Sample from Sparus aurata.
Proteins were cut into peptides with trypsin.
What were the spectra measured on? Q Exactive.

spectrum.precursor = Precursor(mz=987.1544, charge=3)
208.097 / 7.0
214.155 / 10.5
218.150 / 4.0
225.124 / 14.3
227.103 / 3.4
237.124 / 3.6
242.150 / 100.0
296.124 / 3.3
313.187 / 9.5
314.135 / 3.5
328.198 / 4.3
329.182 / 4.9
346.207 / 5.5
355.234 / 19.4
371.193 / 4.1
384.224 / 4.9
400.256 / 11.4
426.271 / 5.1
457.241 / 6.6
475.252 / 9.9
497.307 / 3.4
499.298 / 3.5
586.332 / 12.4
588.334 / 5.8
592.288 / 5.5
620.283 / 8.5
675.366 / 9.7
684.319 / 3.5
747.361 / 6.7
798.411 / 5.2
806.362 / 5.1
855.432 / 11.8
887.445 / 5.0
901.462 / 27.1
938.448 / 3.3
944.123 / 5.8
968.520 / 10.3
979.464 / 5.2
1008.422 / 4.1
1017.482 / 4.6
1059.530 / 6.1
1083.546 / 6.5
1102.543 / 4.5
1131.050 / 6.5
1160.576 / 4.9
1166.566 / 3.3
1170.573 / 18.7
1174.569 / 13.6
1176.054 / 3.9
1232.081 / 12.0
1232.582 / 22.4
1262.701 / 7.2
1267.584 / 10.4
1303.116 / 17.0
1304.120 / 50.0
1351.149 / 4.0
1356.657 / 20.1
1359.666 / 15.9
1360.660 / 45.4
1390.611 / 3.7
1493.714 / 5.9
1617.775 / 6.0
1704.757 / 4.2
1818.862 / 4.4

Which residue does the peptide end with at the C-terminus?
The residue is lysine (K).

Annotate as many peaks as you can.
214.155 a2
218.150 y2
225.124 b2-NH3
227.103 internal PE
242.150 b2
296.124 internal PES-H2O
313.187 internal QIA
314.135 internal PES
328.198 y3-H2O
329.182 y3-NH3
346.207 y3
355.234 b3
371.193 internal IEQ
384.224 internal QIAA
426.271 b4
457.241 y4-H2O
475.252 y4
497.307 b5
588.334 y5
675.366 y6
684.319 internal PESIEQ
887.445 y16²⁺
901.462 y8
979.464 b19²⁺
1017.482 y18²⁺
1059.530 y10
1102.543 y20²⁺
1131.050 y21²⁺
1160.576 y11
1174.569 y22²⁺
1232.081 y23²⁺
1232.582 y23²⁺ 13C
1267.584 y24²⁺
1303.116 y25²⁺
1351.149 y26-NH3²⁺
1359.666 y26²⁺
1617.775 y15

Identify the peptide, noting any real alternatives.
IQIAADSGGLMERPC(cam)SLTGTPESIEQAK
Match confidence: 99%

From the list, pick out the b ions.
b2, b3, b4, b5 and b19.

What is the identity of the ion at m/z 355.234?
m/z 355.234 is due to b3, that is, the first 3 residues (IQI), charge 1+.